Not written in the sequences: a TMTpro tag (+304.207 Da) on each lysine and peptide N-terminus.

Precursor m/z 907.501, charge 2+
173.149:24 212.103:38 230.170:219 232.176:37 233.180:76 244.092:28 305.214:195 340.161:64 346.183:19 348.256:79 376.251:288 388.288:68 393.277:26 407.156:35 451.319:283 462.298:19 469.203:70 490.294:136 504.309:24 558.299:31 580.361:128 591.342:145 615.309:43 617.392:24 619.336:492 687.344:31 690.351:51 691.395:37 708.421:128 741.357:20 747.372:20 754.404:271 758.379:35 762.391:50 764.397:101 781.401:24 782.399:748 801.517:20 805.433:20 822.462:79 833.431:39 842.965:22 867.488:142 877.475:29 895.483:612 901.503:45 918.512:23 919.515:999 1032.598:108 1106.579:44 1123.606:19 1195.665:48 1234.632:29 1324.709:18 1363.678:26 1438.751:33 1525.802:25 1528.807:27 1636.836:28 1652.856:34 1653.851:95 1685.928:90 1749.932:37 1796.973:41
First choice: ANEYLPNQEK
How sure: 0.99
Also possible: none close
Modifications: only the fixed ones
Chemical formula: C68[13C]14H130N16[15N]4O25
Theoretical neutral mass: 1812.9867 Da
Explained intensity: 79%
Backbone bonds with an ion: 9 of 9
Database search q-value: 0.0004
Neutral mass: 1812.987 Da
Assignments:
173.149 24 unassigned
212.103 38 internal PN
230.170 219 unassigned
232.176 37 unassigned
233.180 76 unassigned
244.092 28 internal NE
305.214 195 intact tag
340.161 64 internal PNQ
346.183 19 unassigned
348.256 79 a1
376.251 288 b1
388.288 68 unassigned
393.277 26 unassigned
407.156 35 internal NEY
451.319 283 y1
462.298 19 a2
469.203 70 internal PNQE
490.294 136 b2
504.309 24 unassigned
558.299 31 unassigned
580.361 128 y2
591.342 145 a3
615.309 43 unassigned
617.392 24 unassigned
619.336 492 b3
687.344 31 unassigned
690.351 51 unassigned
691.395 37 y3-NH3
708.421 128 y3
741.357 20 unassigned
747.372 20 unassigned
754.404 271 a4
758.379 35 unassigned
762.391 50 unassigned
764.397 101 unassigned
781.401 24 unassigned
782.399 748 b4
801.517 20 unassigned
805.433 20 y4-NH3
822.462 79 y4
833.431 39 unassigned
842.965 22 unassigned
867.488 142 a5
877.475 29 b5-H2O
895.483 612 b5
901.503 45 y5-H2O
918.512 23 unassigned
919.515 999 y5
1032.598 108 y6
1106.579 44 b7
1123.606 19 unassigned
1195.665 48 y7
1234.632 29 b8
1324.709 18 y8
1363.678 26 b9
1438.751 33 y9
1525.802 25 unassigned
1528.807 27 unassigned
1636.836 28 unassigned
1652.856 34 unassigned
1653.851 95 unassigned
1685.928 90 unassigned
1749.932 37 unassigned
1796.973 41 unassigned

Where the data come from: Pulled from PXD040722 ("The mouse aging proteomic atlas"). The material is from Mus musculus. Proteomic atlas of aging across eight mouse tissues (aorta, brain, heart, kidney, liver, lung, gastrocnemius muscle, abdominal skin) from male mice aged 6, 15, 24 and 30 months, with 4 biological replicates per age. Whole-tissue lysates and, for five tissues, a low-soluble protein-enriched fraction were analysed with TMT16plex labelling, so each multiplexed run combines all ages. Digest: trypsin. Note that the instrument was Orbitrap Fusion Lumos.